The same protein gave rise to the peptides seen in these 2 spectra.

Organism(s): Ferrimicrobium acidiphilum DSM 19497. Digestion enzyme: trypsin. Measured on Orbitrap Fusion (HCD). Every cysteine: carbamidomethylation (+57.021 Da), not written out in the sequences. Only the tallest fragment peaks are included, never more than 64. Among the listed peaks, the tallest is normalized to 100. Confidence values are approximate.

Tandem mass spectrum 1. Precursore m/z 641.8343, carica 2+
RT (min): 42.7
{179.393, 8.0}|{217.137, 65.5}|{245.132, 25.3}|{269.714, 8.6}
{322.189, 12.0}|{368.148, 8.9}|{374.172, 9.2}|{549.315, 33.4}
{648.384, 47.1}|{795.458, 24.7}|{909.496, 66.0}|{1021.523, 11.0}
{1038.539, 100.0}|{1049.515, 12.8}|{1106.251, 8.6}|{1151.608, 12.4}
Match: MLQ[Deamidated]NFVNIFR (confidence 99%)
Peak labels: a2 (217.137); b2 (245.132); y2 (322.189); b3 (374.172); y4 (549.315); y5 (648.384); y6 (795.458); y7 (909.496); y8-17 (1021.523); y8 (1038.539); y9 (1151.608)

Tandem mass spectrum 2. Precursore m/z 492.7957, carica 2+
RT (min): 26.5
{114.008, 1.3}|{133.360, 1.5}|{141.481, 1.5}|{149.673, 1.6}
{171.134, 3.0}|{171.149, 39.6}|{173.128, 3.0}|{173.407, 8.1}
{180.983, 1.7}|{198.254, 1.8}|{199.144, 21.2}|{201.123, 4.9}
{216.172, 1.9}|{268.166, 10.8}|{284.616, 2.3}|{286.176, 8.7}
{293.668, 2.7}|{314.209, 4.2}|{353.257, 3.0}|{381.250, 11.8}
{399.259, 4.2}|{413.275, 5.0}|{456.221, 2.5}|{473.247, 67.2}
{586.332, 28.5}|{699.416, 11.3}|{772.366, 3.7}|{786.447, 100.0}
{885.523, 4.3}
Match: VVSIIPSGGR (confidence 99%)
Peak labels: a2 (171.149); int(SI-28) (173.128); b2 (199.144); int(SI) (201.123); b3-18 (268.166); b3 (286.176); y6^2 (293.668); int(SII) (314.209); b4-18 (381.250); b4 (399.259); int(VSII) (413.275); y5-17 (456.221); y5 (473.247); y6 (586.332); y7 (699.416); y8 (786.447); y9 (885.523)

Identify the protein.
Protein translocase subunit SecY (secY, A0A0D8FYR4).

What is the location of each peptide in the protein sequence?
MLQNFVNIFR (1-10), VVSIIPSGGR (198-207).

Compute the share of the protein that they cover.
20 of 431 residues (5%).